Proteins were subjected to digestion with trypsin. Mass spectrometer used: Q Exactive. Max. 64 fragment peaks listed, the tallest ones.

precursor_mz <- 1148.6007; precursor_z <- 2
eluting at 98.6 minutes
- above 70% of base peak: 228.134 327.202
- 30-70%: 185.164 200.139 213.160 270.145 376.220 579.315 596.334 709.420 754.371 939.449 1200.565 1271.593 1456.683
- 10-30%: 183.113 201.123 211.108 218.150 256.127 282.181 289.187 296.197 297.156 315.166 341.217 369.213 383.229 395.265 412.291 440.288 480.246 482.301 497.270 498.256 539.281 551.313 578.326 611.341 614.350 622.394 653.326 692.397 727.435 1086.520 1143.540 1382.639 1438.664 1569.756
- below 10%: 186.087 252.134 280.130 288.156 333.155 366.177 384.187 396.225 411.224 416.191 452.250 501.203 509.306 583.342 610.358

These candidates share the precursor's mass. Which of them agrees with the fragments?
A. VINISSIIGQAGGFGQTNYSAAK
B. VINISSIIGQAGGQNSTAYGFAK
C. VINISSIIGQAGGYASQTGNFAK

VINISSIIGQAGGFGQTNYSAAK, labeled A.

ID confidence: confident, 99%
Identified fragments: a2 at 185.164; GQ internal at 186.087; y2-H2O at 200.139; y2-NH3 at 201.123; b2 at 213.160; y2 at 218.150; IN internal at 228.134; ISS-H2O internal at 270.145; ISS internal at 288.156; y3 at 289.187; NIS-H2O internal at 297.156; NIS internal at 315.166; b3 at 327.202; FGQ internal at 333.155; INI internal at 341.217; y4 at 376.220; a4 at 412.291; b4 at 440.288; b5-H2O at 509.306; y5 at 539.281; b6-H2O at 596.334; b6 at 614.350; y6 at 653.326; b7-H2O at 709.420; b7 at 727.435; y7 at 754.371; y9 at 939.449; y10 at 1086.520; y11 at 1143.540; y12 at 1200.565; y13 at 1271.593; y14-NH3 at 1382.639; y15-H2O at 1438.664; y15 at 1456.683; y16 at 1569.756